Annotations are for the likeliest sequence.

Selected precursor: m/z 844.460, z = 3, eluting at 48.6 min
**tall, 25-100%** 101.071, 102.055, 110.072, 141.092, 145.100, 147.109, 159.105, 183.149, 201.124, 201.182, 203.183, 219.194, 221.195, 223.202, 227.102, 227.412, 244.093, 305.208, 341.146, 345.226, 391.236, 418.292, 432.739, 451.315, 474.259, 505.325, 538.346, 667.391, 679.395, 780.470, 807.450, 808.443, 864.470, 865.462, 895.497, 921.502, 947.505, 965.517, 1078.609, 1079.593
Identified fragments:
451.315	y1 +K(+304.21)
538.346	y2 +S
667.391	y3 +E
780.470	y4 +I
895.497	y5 +D
418.292	b1 +(+304.21)-L
505.325	b2 +S
679.395	b4 +SS
807.450	b5 +Q
864.470	b6 +G
965.517	b7 +T
1078.609	b8 +I
947.505	b7-H2O
201.124	int(SL)
244.093	int(QD)
101.071	imm. Q
102.055	imm. E
Likeliest peptide: (+304.21)-LSSSQGTIETSLQDIESK(+304.21)
Conf.: secure, 99%
Other candidates: none close
Mods: an iTRAQ 8-plex tag on the N-terminus and an iTRAQ 8-plex tag on K18; Calculated mass: 2530.3588 Da; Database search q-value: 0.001

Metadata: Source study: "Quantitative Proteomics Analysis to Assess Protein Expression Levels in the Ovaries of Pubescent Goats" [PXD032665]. The sample was prepared from Capra hircus. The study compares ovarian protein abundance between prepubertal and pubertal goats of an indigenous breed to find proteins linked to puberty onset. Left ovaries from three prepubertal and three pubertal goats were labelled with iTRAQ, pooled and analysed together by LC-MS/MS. Sample details: strain: Anhui white goat; material: ovary; itraq mix: prepubertal and pubertal ovaries. Cleaved with trypsin. Instrument used: Q Exactive HF.